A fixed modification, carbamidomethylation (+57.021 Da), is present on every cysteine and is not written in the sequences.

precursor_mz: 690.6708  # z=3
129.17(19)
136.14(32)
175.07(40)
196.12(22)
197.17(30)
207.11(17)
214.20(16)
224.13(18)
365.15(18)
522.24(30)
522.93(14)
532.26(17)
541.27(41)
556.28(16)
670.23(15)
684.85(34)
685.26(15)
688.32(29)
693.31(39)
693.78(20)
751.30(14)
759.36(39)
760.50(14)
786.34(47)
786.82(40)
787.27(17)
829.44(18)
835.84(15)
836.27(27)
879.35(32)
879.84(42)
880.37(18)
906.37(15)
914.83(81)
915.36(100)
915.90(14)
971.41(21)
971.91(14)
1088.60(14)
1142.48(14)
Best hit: QLASVADLYVNDAFGTAHR + a sodium ion in place of a proton (+21.982 Da) (site open) 90%
Species: Trichodesmium erythraeum
Peak identities:
129.17(19) (?)
136.14(32) (imm Y)
175.07(40) (y1)
196.12(22) (?)
197.17(30) (?)
207.11(17) (?)
214.20(16) (a2)
224.13(18) (b2-H2O)
365.15(18) (y3-H2O)
522.24(30) (?)
522.93(14) (?)
532.26(17) (?)
541.27(41) (y5)
556.28(16) (?)
670.23(15) (y6-H2O)
684.85(34) (precursor-H2O^3)
685.26(15) (b7)
688.32(29) (y6)
693.31(39) (y12^2)
693.78(20) (?)
751.30(14) (y13^2)
759.36(39) (y7)
760.50(14) (y7 iso1)
786.34(47) (y14^2)
786.82(40) (?)
787.27(17) (?)
829.44(18) (?)
835.84(15) (?)
836.27(27) (y15^2)
879.35(32) (y16^2)
879.84(42) (?)
880.37(18) (?)
906.37(15) (?)
914.83(81) (?)
915.36(100) (y17^2)
915.90(14) (?)
971.41(21) (y18^2)
971.91(14) (?)
1088.60(14) (?)
1142.48(14) (?)

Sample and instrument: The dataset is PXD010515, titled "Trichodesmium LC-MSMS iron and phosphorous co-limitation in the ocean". Sampled organism(s): Trichodesmium erythraeum IMS101. Sample conditions: strain: IMS101. Digestion of the proteins employed trypsin. The measurements were made on Orbitrap Fusion. Expect fragment mass errors of up to 0.5 m/z.